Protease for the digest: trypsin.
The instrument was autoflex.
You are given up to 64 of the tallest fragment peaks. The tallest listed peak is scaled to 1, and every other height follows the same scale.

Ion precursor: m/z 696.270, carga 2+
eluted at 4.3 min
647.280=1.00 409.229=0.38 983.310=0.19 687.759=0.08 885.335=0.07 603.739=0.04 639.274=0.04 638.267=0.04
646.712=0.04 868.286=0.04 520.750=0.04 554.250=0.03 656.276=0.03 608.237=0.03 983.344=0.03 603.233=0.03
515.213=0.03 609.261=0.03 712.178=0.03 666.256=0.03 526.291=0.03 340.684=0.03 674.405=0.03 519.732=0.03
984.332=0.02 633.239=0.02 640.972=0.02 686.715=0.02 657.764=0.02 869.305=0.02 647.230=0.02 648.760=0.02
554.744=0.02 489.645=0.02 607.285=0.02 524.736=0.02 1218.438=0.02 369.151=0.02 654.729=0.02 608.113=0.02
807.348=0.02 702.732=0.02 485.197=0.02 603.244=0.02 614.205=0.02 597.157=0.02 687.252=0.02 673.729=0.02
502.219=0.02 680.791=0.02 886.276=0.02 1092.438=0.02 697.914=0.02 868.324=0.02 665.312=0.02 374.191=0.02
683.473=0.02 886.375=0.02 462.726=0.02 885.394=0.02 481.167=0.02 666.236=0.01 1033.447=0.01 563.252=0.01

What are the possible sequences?
ADS(ph)DQDRDPHR
ID confidence: 98%

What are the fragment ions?
ion	m/z
y3	409.229
y5²⁺	340.684
y8²⁺	519.732
y9²⁺	603.244
b5	597.157
b6	712.178
b7	868.286
b8	983.310
y9-H3PO4²⁺	554.250
b6-H3PO4	614.205
b8-H3PO4	885.335
prec-H3PO4²⁺	647.280
prec-H2O²⁺	687.252
prec-NH3²⁺	687.759

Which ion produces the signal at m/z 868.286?
The signal at m/z 868.286 corresponds to b7, namely the first 7 residues (ADSDQDR), charge 1+.

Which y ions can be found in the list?
y3, y5, y8 and y9.

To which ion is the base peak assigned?
You are looking at prec-H3PO4²⁺ at m/z 647.280, which corresponds to the whole peptide after loss of phosphoric acid.

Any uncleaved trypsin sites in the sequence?
1, namely after R7.